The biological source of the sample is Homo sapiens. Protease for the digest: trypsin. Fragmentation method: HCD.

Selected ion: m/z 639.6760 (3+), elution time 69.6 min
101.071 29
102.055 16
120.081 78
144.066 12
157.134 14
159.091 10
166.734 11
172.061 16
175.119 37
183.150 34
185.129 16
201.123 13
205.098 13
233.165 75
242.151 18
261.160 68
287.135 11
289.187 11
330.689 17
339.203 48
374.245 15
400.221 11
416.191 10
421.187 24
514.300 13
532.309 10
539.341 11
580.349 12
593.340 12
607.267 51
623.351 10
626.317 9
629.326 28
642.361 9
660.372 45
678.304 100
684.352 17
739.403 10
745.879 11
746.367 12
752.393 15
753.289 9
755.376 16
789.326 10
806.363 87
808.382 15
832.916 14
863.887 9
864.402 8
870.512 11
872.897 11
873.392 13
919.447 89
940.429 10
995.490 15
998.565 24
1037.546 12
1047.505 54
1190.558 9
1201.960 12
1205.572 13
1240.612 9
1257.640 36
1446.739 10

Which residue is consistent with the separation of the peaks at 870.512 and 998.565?
The interval measures 128.053 and matches glutamine (Q), residue mass 128.059.

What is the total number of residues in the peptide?
Residues: 16.

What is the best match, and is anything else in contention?
FLLSAQPLQLQAWMDR [90%]

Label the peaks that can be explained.
y1 175.12; y3 421.19; y4 607.27; y5 678.30; y6 806.36; y7 919.45; y8 1047.51; y10 1257.64; y10^2 629.33; b2 261.16; b3 374.25; b5 532.31; b6 660.37; b8 870.51; b9 998.57; y10-NH3 1240.61; y11-H2O^2 684.35; b5-H2O 514.30; b6-H2O 642.36; a2 233.17; int. LS 201.12; int. LQ 242.15; int. SAQ 287.14; int. QPL 339.20; int. LSAQ 400.22; int. PLQLQ 580.35; immonium Q 101.07; immonium F 120.08; immonium W 159.09

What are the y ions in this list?
y1, y3, y4, y5, y6, y7, y8 and y10.